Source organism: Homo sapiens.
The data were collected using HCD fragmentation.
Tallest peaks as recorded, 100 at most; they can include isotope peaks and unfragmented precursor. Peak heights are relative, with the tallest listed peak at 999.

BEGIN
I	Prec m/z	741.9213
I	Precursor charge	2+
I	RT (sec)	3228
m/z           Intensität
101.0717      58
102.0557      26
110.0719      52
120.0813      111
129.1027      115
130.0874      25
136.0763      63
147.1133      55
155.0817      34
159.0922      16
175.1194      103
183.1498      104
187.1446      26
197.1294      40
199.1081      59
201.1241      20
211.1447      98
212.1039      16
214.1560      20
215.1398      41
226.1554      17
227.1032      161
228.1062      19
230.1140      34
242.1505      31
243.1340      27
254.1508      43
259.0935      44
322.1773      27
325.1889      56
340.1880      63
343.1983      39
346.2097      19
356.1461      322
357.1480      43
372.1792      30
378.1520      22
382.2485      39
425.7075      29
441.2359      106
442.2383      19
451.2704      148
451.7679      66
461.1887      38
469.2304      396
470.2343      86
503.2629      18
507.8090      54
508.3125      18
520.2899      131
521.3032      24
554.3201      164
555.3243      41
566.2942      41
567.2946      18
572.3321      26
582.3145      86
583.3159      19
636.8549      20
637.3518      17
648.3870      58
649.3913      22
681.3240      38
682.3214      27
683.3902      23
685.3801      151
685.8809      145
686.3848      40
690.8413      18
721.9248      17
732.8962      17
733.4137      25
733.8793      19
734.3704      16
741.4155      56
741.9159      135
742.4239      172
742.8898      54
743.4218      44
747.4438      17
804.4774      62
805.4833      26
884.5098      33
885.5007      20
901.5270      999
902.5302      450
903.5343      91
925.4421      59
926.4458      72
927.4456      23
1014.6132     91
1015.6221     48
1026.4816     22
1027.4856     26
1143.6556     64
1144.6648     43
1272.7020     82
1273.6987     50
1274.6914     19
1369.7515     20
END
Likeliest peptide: LPEELPGVKPFTR, high
Theoretical neutral mass: 1481.8242 Da
Matched intensity: 76%
Backbone bonds with an ion: 9 of 12
From protein: Methylmalonyl-CoA mutase, mitochondrial (MMUT, P22033)
Protein positions: 81-93
Order not shown by the fragments: G7-V8, P10-T12
Peaks accounted for: immonium E at 102.0557 | immonium F at 120.0813 | int(PG) at 155.0817 | y1+ at 175.1194 | a2+ at 183.1498 | int(PE-CO) at 199.1081 | b2+ at 211.1447 | int(EL-CO) at 215.1398 | int(KP) at 226.1554 | int(PE) at 227.1032 | int(PE) iso1 at 228.1062 | int(EL) at 243.1340 | int(PGV) at 254.1508 | int(EE) at 259.0935 | b3-H2O+ at 322.1773 | b3+ at 340.1880 | int(PEE) at 356.1461 | int(PEE) iso1 at 357.1480 | int(EEL) at 372.1792 | int(PGVK) at 382.2485 | a4+ at 441.2359 | a4+ iso1 at 442.2383 | y8++ at 451.2704 | y8++ iso1 at 451.7679 | b4+ at 469.2304 | b4+ iso1 at 470.2343 | y4-NH3+ at 503.2629 | y9++ at 507.8090 | y9++ iso1 at 508.3125 | y4+ at 520.2899 | a5+ at 554.3201 | a5+ iso1 at 555.3243 | y10++ at 572.3321 | b5+ at 582.3145 | b5+ iso1 at 583.3159 | y11++ at 636.8549 | y11++ iso1 at 637.3518 | y5+ at 648.3870 | y5+ iso1 at 649.3913 | y12++ at 685.3801 | y12++ iso1 at 685.8809 | y12++ iso2 at 686.3848 | prec-NH3++ at 733.4137 | y7+ at 804.4774 | y7+ iso1 at 805.4833 | y8-NH3+ at 884.5098 | y8+ at 901.5270 | y8+ iso1 at 902.5302 | y8+ iso2 at 903.5343 | y9+ at 1014.6132 | y9+ iso1 at 1015.6221 | y10+ at 1143.6556 | y10+ iso1 at 1144.6648 | y11+ at 1272.7020 | y11+ iso1 at 1273.6987 | y11+ iso2 at 1274.6914 | y12+ at 1369.7515